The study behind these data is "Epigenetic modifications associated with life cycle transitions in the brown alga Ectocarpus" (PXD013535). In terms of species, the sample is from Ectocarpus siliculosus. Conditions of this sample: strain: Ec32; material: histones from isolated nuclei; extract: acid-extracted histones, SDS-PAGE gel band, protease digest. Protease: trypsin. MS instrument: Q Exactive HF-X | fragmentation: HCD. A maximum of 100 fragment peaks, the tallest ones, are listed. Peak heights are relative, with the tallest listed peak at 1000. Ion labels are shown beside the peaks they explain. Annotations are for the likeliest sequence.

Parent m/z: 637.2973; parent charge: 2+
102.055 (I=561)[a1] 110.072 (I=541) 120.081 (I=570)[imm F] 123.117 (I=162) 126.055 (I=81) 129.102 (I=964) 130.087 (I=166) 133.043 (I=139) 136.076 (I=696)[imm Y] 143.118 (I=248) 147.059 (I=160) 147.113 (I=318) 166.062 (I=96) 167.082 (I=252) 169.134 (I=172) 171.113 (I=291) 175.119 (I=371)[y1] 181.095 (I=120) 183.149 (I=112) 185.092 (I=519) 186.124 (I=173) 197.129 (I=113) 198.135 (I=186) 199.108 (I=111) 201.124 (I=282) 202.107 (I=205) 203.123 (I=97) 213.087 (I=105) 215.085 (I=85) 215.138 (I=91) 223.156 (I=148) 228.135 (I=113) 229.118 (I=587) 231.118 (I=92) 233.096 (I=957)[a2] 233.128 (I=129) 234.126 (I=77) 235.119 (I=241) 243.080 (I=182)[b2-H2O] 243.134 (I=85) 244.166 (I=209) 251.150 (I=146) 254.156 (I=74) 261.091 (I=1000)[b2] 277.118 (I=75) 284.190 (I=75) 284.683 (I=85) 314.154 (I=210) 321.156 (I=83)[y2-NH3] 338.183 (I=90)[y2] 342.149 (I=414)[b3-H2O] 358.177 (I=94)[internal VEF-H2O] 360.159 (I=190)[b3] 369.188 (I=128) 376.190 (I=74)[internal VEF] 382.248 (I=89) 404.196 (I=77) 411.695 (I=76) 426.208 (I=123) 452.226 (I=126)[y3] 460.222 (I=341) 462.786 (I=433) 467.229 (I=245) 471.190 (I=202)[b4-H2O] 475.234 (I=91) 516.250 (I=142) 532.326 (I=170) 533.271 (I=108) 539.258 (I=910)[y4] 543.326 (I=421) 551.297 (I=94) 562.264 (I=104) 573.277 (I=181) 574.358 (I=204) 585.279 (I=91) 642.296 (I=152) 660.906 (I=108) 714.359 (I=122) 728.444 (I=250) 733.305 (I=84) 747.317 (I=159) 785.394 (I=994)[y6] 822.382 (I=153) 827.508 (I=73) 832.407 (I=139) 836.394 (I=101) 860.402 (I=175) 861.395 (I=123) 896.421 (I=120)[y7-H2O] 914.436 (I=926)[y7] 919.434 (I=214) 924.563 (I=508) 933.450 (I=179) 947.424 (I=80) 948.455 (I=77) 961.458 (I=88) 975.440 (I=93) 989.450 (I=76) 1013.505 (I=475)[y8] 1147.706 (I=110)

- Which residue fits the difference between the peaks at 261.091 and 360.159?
  The two peaks differ by 99.068; this matches valine (V), residue mass 99.068.

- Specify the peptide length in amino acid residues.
  Peptide length = 10 residues.

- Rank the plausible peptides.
  EMVEFVSNYR
Posterior probability: 99%

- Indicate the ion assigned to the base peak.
  The peak at m/z 261.091 comes from b2, that is, the first 2 residues (EM), charge 1+.